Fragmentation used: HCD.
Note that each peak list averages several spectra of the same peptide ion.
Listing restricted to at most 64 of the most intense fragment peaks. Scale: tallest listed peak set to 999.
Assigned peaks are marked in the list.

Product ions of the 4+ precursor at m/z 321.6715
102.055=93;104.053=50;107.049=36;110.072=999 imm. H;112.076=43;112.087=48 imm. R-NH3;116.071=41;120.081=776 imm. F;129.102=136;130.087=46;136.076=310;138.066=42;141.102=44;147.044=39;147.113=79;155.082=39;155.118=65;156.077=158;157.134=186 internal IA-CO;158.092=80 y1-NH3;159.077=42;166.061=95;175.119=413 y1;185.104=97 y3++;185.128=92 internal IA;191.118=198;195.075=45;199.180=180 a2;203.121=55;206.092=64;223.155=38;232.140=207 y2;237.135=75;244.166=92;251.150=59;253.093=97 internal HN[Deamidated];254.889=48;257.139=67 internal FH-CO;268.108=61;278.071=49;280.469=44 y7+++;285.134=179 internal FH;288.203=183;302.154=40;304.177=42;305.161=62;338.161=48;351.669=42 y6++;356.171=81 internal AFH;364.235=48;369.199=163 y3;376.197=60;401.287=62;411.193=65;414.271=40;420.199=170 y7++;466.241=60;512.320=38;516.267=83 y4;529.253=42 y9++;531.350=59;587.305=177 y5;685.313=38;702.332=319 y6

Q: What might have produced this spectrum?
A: IIAFHN[Deamidated]AFHGR, 0.99

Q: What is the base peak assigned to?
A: At m/z 110.072: imm. H, corresponding to the immonium ion of histidine.

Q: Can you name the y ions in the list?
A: y1, y2, y3, y4, y5, y6, y7 and y9.